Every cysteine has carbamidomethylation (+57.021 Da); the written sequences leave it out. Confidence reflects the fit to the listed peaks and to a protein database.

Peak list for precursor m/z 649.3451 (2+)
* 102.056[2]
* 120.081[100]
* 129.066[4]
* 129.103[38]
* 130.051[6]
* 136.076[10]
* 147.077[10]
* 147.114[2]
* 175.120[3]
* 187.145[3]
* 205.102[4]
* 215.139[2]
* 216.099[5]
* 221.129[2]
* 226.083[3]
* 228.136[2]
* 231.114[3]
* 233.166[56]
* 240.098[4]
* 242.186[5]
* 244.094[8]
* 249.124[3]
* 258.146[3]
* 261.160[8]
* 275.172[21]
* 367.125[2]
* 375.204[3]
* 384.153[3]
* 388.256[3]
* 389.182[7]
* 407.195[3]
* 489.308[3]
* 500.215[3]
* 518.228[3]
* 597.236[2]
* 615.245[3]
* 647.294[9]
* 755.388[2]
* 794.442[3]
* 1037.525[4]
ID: FINEGTFTIKQ
ID confidence: high
Modified residues: none
Elemental formula: C60H92N14O18
Monoisotopic mass: 1296.6714 Da
Bonds covered: 7 of 10
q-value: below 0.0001
From protein: Uncharacterized protein (HMPREF9195_00522, A0AA87NUL4)
Location: 581-591
Observed mass: 1296.676 Da
Peak annotations: imm. E (102.056), imm. F (120.081), y1-H2O (129.066), y1-NH3 (130.051), y1 (147.077), int TI-CO (187.145), int TI (215.139), int NE-CO (216.099), int TF-CO (221.129), int NE-H2O (226.083), int IN (228.136), int TF-H2O (231.114), a2 (233.166), int IK (242.186), int NE (244.094), int TF (249.124), y2-NH3 (258.146), b2 (261.160), y2 (275.172), b3 (375.204), y3 (388.256), int GTFT (407.195), y4 (489.308), y7 (794.442), y9 (1037.525)

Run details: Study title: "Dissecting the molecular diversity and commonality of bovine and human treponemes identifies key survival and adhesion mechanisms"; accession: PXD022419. Sample details: material: cell pellet. The digesting enzyme was trypsin. Acquisition was done on Q Exactive.